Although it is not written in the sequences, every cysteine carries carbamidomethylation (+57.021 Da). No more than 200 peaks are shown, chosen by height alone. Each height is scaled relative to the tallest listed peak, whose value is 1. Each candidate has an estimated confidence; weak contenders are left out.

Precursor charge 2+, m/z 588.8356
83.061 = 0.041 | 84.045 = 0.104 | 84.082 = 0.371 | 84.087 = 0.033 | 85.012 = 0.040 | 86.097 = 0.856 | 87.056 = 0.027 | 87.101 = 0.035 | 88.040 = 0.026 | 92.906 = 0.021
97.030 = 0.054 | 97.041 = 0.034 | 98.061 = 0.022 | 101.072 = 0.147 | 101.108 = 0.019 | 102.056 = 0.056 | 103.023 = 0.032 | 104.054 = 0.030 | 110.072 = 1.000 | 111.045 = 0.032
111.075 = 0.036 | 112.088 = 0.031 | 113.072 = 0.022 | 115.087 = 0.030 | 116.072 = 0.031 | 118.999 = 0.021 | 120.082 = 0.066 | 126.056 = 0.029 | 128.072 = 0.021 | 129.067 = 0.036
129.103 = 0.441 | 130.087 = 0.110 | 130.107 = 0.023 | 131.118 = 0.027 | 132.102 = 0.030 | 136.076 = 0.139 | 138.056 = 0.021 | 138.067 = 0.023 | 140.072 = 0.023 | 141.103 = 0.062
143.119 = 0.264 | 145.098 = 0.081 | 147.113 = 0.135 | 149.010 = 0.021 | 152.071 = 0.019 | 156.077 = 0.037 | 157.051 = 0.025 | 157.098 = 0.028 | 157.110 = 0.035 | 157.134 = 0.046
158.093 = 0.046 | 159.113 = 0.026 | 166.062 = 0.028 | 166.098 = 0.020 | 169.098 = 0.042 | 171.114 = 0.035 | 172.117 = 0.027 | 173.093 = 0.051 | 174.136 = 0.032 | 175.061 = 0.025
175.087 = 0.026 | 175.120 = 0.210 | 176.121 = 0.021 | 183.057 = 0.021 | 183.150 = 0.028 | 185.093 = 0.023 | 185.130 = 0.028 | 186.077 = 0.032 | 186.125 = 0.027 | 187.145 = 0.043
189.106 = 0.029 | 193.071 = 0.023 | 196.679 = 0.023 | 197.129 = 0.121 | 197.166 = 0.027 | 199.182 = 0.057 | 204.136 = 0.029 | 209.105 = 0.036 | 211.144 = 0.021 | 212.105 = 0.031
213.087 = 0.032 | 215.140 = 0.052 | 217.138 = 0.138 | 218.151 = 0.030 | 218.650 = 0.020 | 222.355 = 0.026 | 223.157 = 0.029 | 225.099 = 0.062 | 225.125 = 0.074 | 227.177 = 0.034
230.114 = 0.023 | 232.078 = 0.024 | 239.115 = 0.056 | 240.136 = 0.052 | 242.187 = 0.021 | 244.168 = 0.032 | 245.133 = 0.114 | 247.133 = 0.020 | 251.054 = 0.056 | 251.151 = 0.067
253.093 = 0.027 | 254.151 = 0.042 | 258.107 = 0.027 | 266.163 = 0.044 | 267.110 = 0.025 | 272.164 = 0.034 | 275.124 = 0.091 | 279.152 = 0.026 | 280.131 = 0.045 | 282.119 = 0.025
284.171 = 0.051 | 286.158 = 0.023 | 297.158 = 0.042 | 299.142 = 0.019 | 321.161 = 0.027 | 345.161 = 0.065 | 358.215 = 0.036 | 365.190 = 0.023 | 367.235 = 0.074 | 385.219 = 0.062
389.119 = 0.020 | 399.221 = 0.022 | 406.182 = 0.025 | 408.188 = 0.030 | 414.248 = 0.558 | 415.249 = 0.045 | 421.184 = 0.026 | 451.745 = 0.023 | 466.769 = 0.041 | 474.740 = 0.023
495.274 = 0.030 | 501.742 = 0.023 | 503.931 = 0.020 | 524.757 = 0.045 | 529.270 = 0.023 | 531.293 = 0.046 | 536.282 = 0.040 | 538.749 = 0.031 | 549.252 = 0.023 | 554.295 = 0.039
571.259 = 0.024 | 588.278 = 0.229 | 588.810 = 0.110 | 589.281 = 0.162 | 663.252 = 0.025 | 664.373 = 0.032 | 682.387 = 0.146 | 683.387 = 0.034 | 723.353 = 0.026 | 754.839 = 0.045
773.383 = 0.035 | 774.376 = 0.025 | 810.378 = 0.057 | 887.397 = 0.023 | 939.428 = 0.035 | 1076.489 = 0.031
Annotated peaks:
84.082,Imm-K-NH3
86.097,Imm-L/I
87.101,Imm-L/I isotope
101.108,Imm-K
104.054,Imm-M
110.072,Imm-H
111.075,Imm-H isotope
129.103,y(1)-H2O
130.087,y(1)-NH3
130.107,y(1)-H2O isotope
147.113,y(1)
217.138,a(2)
245.133,b(2)
266.163,y(2)-H2O
284.171,y(2)
358.215,b(3)
385.219,y(3)
399.221,int PSIT
466.769,y(8)++
495.274,b(4)
536.282,int PSITH
664.373,y(6)-H2O
682.387,y(6)
683.387,y(6) isotope
What it could be:
- MLLHPSITHK, 95%
Molecular formula: C53H89N15O13S
Calculated monoisotopic mass: 1175.6485 Da
Error: +6.9 ppm
Intensity explained: 38%
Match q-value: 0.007
From protein: ATP synthase subunit delta (atpH, A0A2C9CA50)
Protein positions: 47-56
Organism: Kuenenia stuttgartiensis
Precursor neutral mass: 1175.657 Da
Order not fixed by the main ion series: M1-L2, P5-I7

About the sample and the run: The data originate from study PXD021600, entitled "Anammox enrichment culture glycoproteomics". Species in the dataset: Candidatus Kuenenia stuttgartensis and Candidatus Brocadia sapporoensis. The sample: material: enrichment culture biomass. Protease for the digest: trypsin. These are HCD spectra acquired on Q Exactive.